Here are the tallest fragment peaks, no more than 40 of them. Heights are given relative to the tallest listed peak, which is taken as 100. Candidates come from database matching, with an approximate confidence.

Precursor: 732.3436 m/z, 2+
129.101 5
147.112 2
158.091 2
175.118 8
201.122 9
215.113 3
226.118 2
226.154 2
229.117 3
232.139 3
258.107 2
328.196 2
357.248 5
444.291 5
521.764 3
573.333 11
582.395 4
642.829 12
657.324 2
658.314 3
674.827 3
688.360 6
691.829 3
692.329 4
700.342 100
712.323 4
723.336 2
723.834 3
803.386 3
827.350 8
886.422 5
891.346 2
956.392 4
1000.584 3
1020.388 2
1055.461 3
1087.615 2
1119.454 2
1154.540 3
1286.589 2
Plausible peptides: {"DIERM[Oxidation]DDEVLGR": "99%"}
Modifications: oxidation on M5
Molecular formula: C58H98N18O24S
Calculated monoisotopic mass: 1462.6722 Da
Matched intensity: 82%
Observed mass: 1462.673 Da
Peaks accounted for: y1-NH3 158.091, y1 175.118, a2 201.122, y2-NH3 215.113, b2 229.117, y2 232.139, y3-NH3 328.196, y4 444.291, y5 573.333, y11-CH4SO(2+) 642.829, y11(2+) 674.827, y6 688.360, parent-CH4SO(2+) 700.342, b6-CH4SO 712.323, parent-H2O(2+) 723.336, parent-H2O(2+) M+1 723.834, y7 803.386, b7-CH4SO 827.350, y8-CH4SO 886.422, b7 891.346, b8-CH4SO 956.392, b8 1020.388, b9-CH4SO 1055.461, b9 1119.454

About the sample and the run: The digest was prepared with trypsin. Fragmentation by HCD; spectra measured on Orbitrap Fusion Lumos.